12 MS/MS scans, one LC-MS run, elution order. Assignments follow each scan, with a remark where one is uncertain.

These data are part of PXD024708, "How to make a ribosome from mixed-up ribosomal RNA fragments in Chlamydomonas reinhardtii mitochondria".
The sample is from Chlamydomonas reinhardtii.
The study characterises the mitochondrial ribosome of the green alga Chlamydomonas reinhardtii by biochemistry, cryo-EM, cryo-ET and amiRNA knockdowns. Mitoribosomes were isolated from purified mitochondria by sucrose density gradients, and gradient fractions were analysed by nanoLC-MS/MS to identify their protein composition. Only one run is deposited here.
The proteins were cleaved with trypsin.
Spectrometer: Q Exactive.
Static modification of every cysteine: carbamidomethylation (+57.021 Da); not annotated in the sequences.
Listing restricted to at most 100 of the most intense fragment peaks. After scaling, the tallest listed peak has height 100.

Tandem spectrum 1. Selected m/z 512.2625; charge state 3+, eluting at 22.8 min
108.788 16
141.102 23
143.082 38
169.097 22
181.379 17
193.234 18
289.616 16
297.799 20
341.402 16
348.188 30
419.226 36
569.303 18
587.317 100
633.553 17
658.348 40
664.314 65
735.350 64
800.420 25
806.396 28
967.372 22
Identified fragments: y4 (348.188), y5 (419.226), y7 (587.317), y8 (658.348), y10 (800.420), b2 (143.082), b9 (664.314), b10 (735.350), b11 (806.396), y7-H2O (569.303), int. AP-CO (141.102), int. AP (169.097)
Candidate sequences:
- AAHAGAGAGAAAAPAAGSGK: 0.90
Monoisotopic mass: 1533.7648 Da; Precursor error: +0.6 ppm; Protein: Uncharacterized protein (CHLRE_14g614950v5, A0A2K3CXL0); Protein positions: 497-516

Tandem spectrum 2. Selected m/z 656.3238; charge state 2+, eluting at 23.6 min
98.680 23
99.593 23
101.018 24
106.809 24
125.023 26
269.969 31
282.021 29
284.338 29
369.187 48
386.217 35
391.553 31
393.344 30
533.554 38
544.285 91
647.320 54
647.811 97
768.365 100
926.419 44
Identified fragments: y4 (386.217), y6 (544.285), b7 (768.365), b9 (926.419), y4-NH3 (369.187), prec-H2O++ (647.320), prec-NH3++ (647.811)
Candidate sequences:
- RPQAAEDSAPGGR: 0.60

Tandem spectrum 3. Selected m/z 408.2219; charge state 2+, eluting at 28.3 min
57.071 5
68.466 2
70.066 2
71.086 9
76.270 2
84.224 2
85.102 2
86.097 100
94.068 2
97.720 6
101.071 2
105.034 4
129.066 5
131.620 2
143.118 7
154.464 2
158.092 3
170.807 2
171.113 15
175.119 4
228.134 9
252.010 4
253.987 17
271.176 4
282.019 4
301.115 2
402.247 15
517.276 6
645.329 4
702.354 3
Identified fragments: y1 (175.119), y4 (402.247), y5 (517.276), y7 (645.329), y8 (702.354), b2 (171.113), b3 (228.134), y1-NH3 (158.092), a2 (143.118), int. GA-CO (101.071), int. GA (129.066), int. GGAD (301.115), imm L/I (86.097)
Candidate sequences:
- LGGADGVAR: 0.99
Monoisotopic mass: 814.4297 Da; Precursor error: -0.6 ppm; Protein: Uncharacterized protein (CHLRE_06g303850v5, A0A2K3DR53); Protein positions: 385-393

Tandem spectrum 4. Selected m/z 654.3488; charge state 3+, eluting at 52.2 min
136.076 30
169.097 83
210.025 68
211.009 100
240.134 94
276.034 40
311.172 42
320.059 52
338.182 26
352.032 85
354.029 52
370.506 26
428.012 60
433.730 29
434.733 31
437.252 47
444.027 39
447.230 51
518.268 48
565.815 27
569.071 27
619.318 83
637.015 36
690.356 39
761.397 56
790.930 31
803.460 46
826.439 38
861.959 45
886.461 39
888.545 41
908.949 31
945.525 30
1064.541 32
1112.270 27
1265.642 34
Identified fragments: y5 (447.230), y6 (518.268), y7 (619.318), y8 (690.356), y9 (761.397), b3 (240.134), b4 (311.172), b9 (803.460), b11 (945.525)
Candidate sequences:
- AAPAAAPRPAAPSAAATASAGGR: 0.90
Monoisotopic mass: 1960.0239 Da; Precursor error: +0.4 ppm; Protein: Acetyltransferase component of pyruvate dehydrogenase complex (CHLRE_09g386735v5, A0A2K3DCF4); Protein positions: 295-317

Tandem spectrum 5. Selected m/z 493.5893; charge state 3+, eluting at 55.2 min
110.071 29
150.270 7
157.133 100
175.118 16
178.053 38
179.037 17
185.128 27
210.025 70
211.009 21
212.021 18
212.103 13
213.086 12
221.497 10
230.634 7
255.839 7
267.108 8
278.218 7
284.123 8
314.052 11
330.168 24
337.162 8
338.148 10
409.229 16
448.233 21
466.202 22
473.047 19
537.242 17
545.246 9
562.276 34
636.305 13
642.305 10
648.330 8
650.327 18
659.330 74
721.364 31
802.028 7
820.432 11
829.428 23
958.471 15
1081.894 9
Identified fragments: y1 (175.118), y4 (448.233), y5 (562.276), y6 (659.330), y6++ (330.168), y8 (829.428), y9 (958.471), b2 (185.128), b7 (650.327), b8 (721.364), b9 (820.432), y5-NH3 (545.246), y6-NH3 (642.305), a2 (157.133), int. PN (212.103), int. HE (267.108), int. AGAH (337.162), int. AHE (338.148), imm H (110.071)
Candidate sequences:
- ALAGAHEAVPNAAMR: 0.99
Monoisotopic mass: 1477.7460 Da; Precursor error: +0.1 ppm; Protein: Dynamin-type G domain-containing protein (CHLRE_10g433050v5, A0A2K3DA00); Protein positions: 443-457

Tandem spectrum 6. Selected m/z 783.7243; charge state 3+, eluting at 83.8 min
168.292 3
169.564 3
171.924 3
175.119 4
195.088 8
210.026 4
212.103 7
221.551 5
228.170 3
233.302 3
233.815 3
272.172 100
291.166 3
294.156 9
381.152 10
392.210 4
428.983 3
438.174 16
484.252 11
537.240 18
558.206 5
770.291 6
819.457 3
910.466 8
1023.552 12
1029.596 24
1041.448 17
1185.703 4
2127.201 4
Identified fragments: y1 (175.119), y2 (272.172), y4 (484.252), y9 (1041.448), b2 (228.170), b9 (910.466), b10 (1023.552), int. PN (212.103), int. PSEED (558.206)
Candidate sequences:
- KVPNPSTADIIATPSEEDPDPR: 0.90
Monoisotopic mass: 2348.1496 Da; Precursor error: +0.6 ppm; Protein: KOW domain-containing protein (CHLRE_07g330450v5, A0A2K3DJU3); Protein positions: 115-136
Probably co-isolated: DQHGVPLINTVTGSK (2+, m/z 783.42): y3 (291.166), b3 (381.152), b4 (438.174), b5 (537.240), y8 (819.457), y10 (1029.596)

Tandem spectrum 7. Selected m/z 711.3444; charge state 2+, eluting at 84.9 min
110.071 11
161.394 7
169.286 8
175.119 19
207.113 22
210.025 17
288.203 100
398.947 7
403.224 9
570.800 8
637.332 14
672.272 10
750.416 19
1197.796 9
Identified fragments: y1 (175.119), y2 (288.203), y3 (403.224), y5 (637.332), y6 (750.416), b6 (672.272), a2 (207.113), imm H (110.071)
Candidate sequences:
- SFGDQHLAYDLR: 0.90
Monoisotopic mass: 1420.6735 Da; Precursor error: +0.5 ppm; Protein: Uncharacterized protein (CHLRE_12g558000v5, A8JGX6); Protein positions: 42-53

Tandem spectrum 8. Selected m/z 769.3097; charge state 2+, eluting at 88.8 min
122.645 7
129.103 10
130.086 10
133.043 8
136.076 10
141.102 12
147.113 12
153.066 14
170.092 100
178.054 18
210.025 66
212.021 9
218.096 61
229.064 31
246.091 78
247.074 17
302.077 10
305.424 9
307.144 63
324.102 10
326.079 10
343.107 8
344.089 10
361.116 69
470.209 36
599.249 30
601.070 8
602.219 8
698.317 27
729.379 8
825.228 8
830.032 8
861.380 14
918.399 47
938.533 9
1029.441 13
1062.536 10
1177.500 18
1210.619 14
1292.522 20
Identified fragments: y1 (147.113), y2 (307.144), y3 (470.209), y4 (599.249), y5 (698.317), y6 (861.380), y7 (918.399), y9 (1177.500), y10 (1292.522), b2 (246.091), b3 (361.116), y1-H2O (129.103), y1-NH3 (130.086), y8-NH3 (1029.441), b2-NH3 (229.064), b3-H2O (343.107), b3-NH3 (344.089), a2 (218.096), int. MD (247.074), int. YC (324.102), imm C(cam) (133.043), imm Y (136.076)
Candidate sequences:
- NMDMQGYVEYCK: 0.99
Monoisotopic mass: 1536.6047 Da; Precursor error: +0.1 ppm; Protein: Uncharacterized protein (CHLRE_12g521050v5, A0A2K3D424); Protein positions: 80-91

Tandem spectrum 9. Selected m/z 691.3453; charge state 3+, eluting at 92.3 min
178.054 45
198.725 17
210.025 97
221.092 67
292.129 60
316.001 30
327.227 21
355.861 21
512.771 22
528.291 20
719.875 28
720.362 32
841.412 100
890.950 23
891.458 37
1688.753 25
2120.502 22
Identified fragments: y5 (528.291), y8 (841.412), y13++ (719.875), y16++ (890.950), b2 (221.092), b3 (292.129), y16++ isotope (891.458)
Candidate sequences:
- YGAVGWWSRPAGQQPAANR: 0.90
Monoisotopic mass: 2071.0136 Da; Precursor error: +0.2 ppm; Protein: Small ribosomal subunit protein uS3 C-terminal domain-containing protein (CHLRE_11g467702v5, A0A2K3D7R0); Protein positions: 321-339

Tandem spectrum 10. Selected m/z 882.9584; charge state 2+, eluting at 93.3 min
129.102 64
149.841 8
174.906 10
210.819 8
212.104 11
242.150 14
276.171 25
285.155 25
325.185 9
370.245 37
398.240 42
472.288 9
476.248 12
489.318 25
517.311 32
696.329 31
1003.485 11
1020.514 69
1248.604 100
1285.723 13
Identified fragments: y5 (476.248), y7 (696.329), y10 (1020.514), y12 (1248.604), b2 (276.171), b5 (517.311), y1-H2O (129.102), y10-NH3 (1003.485), a5 (489.318), int. PN (212.104), int. GAL (242.150), int. NIG (285.155), int. PNI (325.185), int. KGAL (370.245)
Candidate sequences:
- FKGALPMPNIGYGSNAK: 0.90
Monoisotopic mass: 1763.9029 Da; Precursor error: -0.4 ppm; Protein: Uncharacterized protein (CHLRE_06g289550v5, A8J2G4); Protein positions: 47-63

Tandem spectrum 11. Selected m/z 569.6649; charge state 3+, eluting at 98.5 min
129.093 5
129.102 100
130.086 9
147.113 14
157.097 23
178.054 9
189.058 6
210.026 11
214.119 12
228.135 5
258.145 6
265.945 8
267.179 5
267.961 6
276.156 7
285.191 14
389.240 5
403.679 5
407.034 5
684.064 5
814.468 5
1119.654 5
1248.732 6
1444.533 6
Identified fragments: y1 (147.113), y2 (276.156), y3 (389.240), b2 (157.097), b3 (214.119), y1-NH3 (130.086), y2-H2O (258.145), a2 (129.102), int. GVA (228.135)
Candidate sequences:
- GVGVAVPRPSVAEVLEK: 0.90
Monoisotopic mass: 1705.9727 Da; Precursor error: +0.1 ppm; Protein: Small ribosomal subunit protein bS18c (CHLRE_09g388282v5, A0A2K3DDW6); Protein positions: 228-244

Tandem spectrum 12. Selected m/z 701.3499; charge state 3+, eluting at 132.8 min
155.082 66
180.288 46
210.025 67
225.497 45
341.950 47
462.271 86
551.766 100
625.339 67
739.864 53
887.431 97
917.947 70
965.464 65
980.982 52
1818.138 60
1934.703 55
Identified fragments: y4 (462.271), y5 (625.339), y7 (887.431), y12++ (739.864), y15++ (917.947), b2 (155.082), b9 (965.464), b10++ (551.766)
Candidate sequences:
- GPLAEREPDHIFDYPAFK: 0.90
Monoisotopic mass: 2101.0269 Da; Precursor error: +0.5 ppm; Protein: Uncharacterized protein (CHLRE_09g388200v5, A8IZK3); Protein positions: 204-221